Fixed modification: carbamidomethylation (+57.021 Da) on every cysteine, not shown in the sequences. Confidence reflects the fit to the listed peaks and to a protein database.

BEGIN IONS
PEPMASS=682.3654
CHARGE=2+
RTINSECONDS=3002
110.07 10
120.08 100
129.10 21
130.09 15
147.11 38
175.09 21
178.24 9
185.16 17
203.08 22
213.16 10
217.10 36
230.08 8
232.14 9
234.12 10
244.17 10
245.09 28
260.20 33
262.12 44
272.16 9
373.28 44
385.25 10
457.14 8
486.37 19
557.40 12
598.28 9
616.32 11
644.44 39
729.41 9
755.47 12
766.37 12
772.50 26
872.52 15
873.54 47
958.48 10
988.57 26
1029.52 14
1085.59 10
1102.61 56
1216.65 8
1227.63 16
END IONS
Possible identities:
- FNNDTQSAILLK 99%
Chemical formula: C60H98N16O20
Calculated mass: 1362.7143 Da
Cleavages seen: 11 of 11
Organism: Moorella thermoacetica
Precursor neutral mass: 1362.716 Da
Peptide ends: one end was not made by the enzyme
Order taken from the database: none
Fragment annotation: Imm-F = 120.08, y1-H2O = 129.10, y1-NH3 = 130.09, y1 = 147.11, ND internal = 230.08, a2 = 234.12, b2-NH3 = 245.09, y2 = 260.20, b2 = 262.12, SAI internal = 272.16, y3 = 373.28, SAIL internal = 385.25, y4 = 486.37, y5 = 557.40, y6 = 644.44, y7-NH3 = 755.47, y7 = 772.50, y8 = 873.54, y9 = 988.57, y10-NH3 = 1085.59, y10 = 1102.61, y11 = 1216.65

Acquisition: The biological source of the sample is Moorella thermoacetica ATCC 39073. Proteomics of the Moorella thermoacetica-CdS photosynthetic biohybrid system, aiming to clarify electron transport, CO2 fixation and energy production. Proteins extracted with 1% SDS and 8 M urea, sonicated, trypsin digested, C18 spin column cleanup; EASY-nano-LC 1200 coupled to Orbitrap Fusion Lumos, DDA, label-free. Sample details: strain: ATCC 39073. Enzymatic digestion was performed using trypsin. These are HCD spectra acquired on Orbitrap Fusion Lumos.